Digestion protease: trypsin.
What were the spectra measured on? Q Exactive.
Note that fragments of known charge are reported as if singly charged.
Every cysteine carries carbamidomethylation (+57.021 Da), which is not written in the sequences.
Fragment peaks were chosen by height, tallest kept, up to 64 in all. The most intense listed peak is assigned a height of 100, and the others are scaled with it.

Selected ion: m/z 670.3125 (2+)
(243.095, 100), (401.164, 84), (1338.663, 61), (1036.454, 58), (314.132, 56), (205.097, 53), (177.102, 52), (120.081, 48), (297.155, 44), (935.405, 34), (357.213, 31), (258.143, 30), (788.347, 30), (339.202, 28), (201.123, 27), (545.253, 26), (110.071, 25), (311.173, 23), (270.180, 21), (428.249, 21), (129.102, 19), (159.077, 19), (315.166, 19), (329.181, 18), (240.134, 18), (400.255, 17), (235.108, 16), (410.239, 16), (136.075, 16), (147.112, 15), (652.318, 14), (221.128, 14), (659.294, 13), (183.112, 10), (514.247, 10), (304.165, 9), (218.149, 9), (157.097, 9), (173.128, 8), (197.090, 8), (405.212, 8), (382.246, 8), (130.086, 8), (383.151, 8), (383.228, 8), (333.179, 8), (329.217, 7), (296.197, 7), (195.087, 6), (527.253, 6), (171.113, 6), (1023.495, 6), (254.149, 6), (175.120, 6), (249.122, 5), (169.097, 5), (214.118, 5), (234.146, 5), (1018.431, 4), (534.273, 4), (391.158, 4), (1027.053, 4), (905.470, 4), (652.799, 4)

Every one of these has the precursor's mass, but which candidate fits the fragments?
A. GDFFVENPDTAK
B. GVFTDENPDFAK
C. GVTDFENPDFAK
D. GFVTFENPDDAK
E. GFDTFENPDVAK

Option D: GFVTFENPDDAK. Matched b and y ions: 2 for A, 7 for B, 4 for C, 11 for D and 3 for E.

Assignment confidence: 0.99
Peak identities:
  147.112 y1
  218.149 y2
  333.179 y3
  545.253 y5
  659.294 y6
  788.347 y7
  935.405 y8
  1036.454 y9
  205.097 b2
  304.165 b3
  405.212 b4
  129.102 y1-H2O
  130.086 y1-NH3
  201.123 y2-NH3
  315.166 y3-H2O
  1018.431 y9-H2O
  534.273 b5-H2O
  177.102 a2
  391.158 internal FEN
  120.081 immonium F